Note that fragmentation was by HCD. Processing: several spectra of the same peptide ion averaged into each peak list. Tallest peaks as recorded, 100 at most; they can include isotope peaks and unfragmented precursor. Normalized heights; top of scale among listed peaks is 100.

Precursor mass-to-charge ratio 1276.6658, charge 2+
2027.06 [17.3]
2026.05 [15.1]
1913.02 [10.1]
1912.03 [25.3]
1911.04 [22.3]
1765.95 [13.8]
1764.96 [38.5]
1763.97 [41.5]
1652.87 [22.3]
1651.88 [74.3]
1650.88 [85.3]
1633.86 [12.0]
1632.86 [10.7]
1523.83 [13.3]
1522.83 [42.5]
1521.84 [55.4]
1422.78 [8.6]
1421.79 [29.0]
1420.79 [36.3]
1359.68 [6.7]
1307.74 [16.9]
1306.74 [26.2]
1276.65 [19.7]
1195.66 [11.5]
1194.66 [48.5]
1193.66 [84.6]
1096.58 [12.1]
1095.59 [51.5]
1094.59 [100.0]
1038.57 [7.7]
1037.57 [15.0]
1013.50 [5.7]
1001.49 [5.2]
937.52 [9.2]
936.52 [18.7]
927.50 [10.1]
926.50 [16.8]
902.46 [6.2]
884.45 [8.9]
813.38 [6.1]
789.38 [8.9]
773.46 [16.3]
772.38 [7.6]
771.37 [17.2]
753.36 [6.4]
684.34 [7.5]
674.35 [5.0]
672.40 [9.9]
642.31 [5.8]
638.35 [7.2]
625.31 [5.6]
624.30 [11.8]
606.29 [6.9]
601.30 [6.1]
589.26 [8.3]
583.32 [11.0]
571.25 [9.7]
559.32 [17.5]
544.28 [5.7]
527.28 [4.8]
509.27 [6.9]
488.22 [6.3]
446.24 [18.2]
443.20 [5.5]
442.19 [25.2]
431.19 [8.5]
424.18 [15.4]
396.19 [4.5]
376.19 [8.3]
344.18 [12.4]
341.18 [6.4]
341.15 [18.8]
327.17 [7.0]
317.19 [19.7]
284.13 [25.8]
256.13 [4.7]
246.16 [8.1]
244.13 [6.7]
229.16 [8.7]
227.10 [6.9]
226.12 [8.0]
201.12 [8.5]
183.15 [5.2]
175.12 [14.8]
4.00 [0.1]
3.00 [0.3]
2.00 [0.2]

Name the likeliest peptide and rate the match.
SITGPADFIETNIVGTYTLLEAAR (confidence 99%)

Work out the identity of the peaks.
1094.59 = y10+, 1650.88 = y15+, 1193.66 = y11+, 1651.88 = y15+ isotope, 1521.84 = y14+, 1095.59 = y10+ isotope, 1194.66 = y11+ isotope, 1522.83 = y14+ isotope, 1763.97 = y16+, 1764.96 = y16+ isotope, 1420.79 = y13+, 1421.79 = y13+ isotope, 1306.74 = y12+, 284.13 = PAD internal, 1912.03 = y17+ isotope, 1652.87 = y15+ 2nd isotope, 1911.04 = y17+, 317.19 = y3+, 341.15 = GPAD internal, 936.52 = y8+, 446.24 = y4+, 559.32 = y5+, 2027.06 = y18+ isotope, 771.37 = b8-H2O+, 1307.74 = y12+ isotope, 773.46 = y7+, 2026.05 = y18+, 1037.57 = y9+, 175.12 = y1+, 1765.95 = y16+ 2nd isotope, 1523.83 = y14+ 2nd isotope, 344.18 = IET internal, 1096.58 = y10+ 2nd isotope, 1633.86 = y15-NH3+, 624.30 = b7-H2O+, 1195.66 = y11+ 2nd isotope, 1632.86 = y15-H2O+, 1913.02 = y17+ 2nd isotope, 672.40 = y6+, 937.52 = y8+ isotope, 884.45 = b9-H2O+, 789.38 = b8+, 1422.78 = y13+ 2nd isotope, 201.12 = b2+, 431.19 = PADF internal, 376.19 = DFI internal, 246.16 = y2+, 226.12 = GPA internal, 1038.57 = y9+ isotope, 772.38 = b8-H2O+ isotope, 327.17 = TGPA internal, 509.27 = b6-H2O+, 1359.68 = b13+, 341.18 = b4-H2O+, 902.46 = b9+, 642.31 = b7+, 544.28 = PADFI internal, 625.31 = b7-H2O+ isotope, 527.28 = b6+, 256.13 = TGP internal

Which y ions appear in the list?
y1, y2, y3, y4, y5, y6, y7, y8, y9, y10, y11, y12, y13, y14, y15, y16, y17 and y18.

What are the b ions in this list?
b2, b6, b7, b8, b9 and b13.

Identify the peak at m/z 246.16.
Identity of m/z 246.16: y2+ - the last 2 residues (AR), charge 1+.

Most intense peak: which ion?
Ion: y10+. m/z: 1094.59. Corresponds to the last 10 residues (GTYTLLEAAR), charge 1+.